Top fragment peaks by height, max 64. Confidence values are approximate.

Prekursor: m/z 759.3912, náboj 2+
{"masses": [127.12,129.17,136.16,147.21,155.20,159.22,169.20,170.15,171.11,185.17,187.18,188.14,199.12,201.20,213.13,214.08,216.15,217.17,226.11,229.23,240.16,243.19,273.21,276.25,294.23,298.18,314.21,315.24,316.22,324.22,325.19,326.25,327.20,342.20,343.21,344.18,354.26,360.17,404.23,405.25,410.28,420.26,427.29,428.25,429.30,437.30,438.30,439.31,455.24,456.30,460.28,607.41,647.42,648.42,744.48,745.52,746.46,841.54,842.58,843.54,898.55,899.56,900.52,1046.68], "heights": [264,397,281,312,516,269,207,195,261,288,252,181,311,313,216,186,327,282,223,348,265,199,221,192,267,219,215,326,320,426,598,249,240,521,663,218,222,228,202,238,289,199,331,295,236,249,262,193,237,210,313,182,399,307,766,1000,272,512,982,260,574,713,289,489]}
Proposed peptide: QSGSIFGPPPQQFK [0.99]
Modifications: none | Error: +0.3 ppm | Cleavages seen: 9 of 13 | Protein match: Calcium load-activated calcium channel (552501, A0A7M7R8U6) | Location: 170-183 | Order taken from the database: Q1-S2, I5-F6, P10-Q12
Interpreted peaks: 744.48: y6 | 343.21: b4-NH3 | 898.55: y8 | 342.20: b4-H2O | 841.54: y7 | 647.42: y5 | 129.17: y1-H2O | 216.15: b2 | 147.21: y1 | 199.12: b2-NH3 | 294.23: y2 | 405.25: y3-NH3 | 455.24: b5-H2O | 360.17: b4 | 273.21: b3 | 404.23: y3-H2O | 276.25: y2-H2O

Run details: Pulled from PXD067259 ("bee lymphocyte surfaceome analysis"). Sample from Apis mellifera. Sample details: material: hemocytes; extract: cell-surface tryptic shaving peptides. Proteolysis was carried out with trypsin. MS/MS on Orbitrap Exploris 240, fragmentation by HCD. Fragments were measured at unit resolution, so match them within 0.5 m/z.